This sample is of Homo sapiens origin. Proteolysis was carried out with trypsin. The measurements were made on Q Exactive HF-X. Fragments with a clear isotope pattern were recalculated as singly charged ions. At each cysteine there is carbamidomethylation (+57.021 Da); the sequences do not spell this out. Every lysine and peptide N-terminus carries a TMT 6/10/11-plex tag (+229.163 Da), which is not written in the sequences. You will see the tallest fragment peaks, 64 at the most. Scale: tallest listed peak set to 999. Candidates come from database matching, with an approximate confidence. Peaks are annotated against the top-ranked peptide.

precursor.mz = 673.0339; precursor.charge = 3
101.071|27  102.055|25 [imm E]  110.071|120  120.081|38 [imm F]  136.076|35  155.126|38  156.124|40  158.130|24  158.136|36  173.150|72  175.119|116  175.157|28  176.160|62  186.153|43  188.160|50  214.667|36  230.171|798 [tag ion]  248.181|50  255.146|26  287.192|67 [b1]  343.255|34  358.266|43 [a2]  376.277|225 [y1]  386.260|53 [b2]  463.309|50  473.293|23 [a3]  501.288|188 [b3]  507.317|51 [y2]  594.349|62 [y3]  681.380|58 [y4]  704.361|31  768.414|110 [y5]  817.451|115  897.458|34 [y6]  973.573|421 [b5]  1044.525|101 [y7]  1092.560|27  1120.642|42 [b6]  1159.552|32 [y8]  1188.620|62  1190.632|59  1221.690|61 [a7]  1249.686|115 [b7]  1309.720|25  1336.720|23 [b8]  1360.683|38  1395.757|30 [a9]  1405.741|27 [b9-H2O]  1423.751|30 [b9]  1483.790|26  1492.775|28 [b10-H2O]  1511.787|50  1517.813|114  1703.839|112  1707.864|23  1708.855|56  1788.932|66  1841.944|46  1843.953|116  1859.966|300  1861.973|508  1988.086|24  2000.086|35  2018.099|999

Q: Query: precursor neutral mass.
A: The m/z less the proton mass (1.00728), all multiplied by 3, is 2016.080 Da.

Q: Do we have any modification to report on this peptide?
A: No, there is none to report.

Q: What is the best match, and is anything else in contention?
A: GVDKDFESSSMK
How sure: near certain

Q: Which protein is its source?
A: E3 ubiquitin-protein ligase RBBP6 (RBBP6, Q7Z6E9), residues 1155 to 1166.

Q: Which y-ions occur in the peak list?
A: y1, y2, y3, y4, y5, y6, y7 and y8.

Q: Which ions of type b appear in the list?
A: b1, b2, b3, b5, b6, b7, b8 and b9.

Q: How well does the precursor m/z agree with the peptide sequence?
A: The calculated value is m/z 673.0342, and the resulting error is -0.4 ppm.